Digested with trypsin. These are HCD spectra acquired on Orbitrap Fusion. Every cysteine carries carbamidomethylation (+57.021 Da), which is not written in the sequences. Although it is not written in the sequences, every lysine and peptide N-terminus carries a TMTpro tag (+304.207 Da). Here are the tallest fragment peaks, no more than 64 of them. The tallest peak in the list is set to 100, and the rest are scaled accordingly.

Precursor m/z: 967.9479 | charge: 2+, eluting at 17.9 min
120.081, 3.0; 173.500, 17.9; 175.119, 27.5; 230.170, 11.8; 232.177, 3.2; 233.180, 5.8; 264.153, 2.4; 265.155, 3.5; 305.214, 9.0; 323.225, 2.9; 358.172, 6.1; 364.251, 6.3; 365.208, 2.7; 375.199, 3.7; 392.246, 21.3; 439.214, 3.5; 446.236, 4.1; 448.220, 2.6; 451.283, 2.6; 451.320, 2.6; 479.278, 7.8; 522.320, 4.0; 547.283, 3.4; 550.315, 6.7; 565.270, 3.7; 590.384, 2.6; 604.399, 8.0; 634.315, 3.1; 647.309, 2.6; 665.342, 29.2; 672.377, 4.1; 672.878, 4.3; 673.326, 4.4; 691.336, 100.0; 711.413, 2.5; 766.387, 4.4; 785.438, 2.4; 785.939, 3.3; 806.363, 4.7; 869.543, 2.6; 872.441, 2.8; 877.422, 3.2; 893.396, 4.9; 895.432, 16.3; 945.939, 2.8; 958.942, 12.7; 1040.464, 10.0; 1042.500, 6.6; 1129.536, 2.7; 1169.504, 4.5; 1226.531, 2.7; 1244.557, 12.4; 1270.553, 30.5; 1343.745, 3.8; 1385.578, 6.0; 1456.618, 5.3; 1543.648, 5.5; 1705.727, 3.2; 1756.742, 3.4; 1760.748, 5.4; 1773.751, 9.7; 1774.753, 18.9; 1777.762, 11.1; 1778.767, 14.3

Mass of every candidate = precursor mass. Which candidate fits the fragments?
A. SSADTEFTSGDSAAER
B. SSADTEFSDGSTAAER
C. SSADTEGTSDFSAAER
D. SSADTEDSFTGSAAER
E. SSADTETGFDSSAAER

SSADTEFSDGSTAAER, option B. In terms of matched b and y ions, the counts are 18 for A, 23 for B, 16 for C, 18 for D and 16 for E.

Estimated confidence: confident, 99%
Explained peaks:
  691.336 y7
  1270.553 y12
  665.342 b4
  175.119 y1
  392.246 b1
  895.432 b6
  958.942 precursor-H2O++
  1244.557 b9
  1040.464 y10
  305.214 intact tag
  479.278 b2
  550.315 b3
  1042.500 b7
  364.251 a1
  358.172 y3-NH3
  1385.578 y13
  1543.648 y15
  1456.618 y14
  893.396 y9
  806.363 y8
  1169.504 y11
  766.387 b5
  673.326 y7-H2O
  446.236 y4
  522.320 a3
  375.199 y3
  547.283 y5
  877.422 b6-H2O
  634.315 y6
  120.081 immonium F
  1129.536 b8
  451.283 a2